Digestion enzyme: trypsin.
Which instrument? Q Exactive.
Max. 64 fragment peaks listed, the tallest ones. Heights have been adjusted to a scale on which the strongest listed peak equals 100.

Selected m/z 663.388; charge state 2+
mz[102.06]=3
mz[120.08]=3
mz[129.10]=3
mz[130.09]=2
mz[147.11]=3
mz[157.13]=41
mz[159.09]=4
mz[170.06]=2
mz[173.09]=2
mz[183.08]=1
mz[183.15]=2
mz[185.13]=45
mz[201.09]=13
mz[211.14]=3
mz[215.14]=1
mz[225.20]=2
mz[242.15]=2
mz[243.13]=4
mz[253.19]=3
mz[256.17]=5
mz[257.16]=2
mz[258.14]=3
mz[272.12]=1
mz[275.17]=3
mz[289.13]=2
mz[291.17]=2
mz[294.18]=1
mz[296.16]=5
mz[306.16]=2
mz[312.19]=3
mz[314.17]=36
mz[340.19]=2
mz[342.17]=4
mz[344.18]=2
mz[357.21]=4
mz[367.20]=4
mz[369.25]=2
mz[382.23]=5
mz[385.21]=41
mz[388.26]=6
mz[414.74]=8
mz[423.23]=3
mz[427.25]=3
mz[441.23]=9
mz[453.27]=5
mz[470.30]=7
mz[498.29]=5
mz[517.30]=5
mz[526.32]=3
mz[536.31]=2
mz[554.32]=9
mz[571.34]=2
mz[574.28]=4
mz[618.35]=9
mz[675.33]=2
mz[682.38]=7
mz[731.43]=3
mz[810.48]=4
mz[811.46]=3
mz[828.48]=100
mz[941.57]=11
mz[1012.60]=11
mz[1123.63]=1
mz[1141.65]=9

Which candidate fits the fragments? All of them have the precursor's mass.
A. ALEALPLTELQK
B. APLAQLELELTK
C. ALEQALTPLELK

It is A, ALEALPLTELQK. Matches among the b and y ions: 15 for A, 1 for B and 6 for C.

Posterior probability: 99%
Interpreted peaks: imm E 102.06, y1-H2O 129.10, y1-NH3 130.09, y1 147.11, a2 157.13, internal-EA-CO 173.09, internal-EA-H2O 183.08, internal-LP-CO 183.15, b2 185.13, internal-EA 201.09, internal-LP 211.14, internal-LT 215.14, internal-LQ 242.15, internal-LE 243.13, y2-H2O 257.16, y2-NH3 258.14, y2 275.17, internal-PLT-H2O 294.18, b3-H2O 296.16, internal-PLT 312.19, b3 314.17, internal-LTE 344.18, y6-H2O++ 357.21, b4-H2O 367.20, b4 385.21, y3 388.26, y7++ 414.74, internal-LEAL 427.25, internal-PLTE 441.23, a5 470.30, b5 498.29, y4 517.30, internal-PLTEL 554.32, y5 618.35, internal-PLTELQ 682.38, y6 731.43, y7-H2O 810.48, y7-NH3 811.46, y7 828.48, y8 941.57, y9 1012.60, y10-H2O 1123.63, y10 1141.65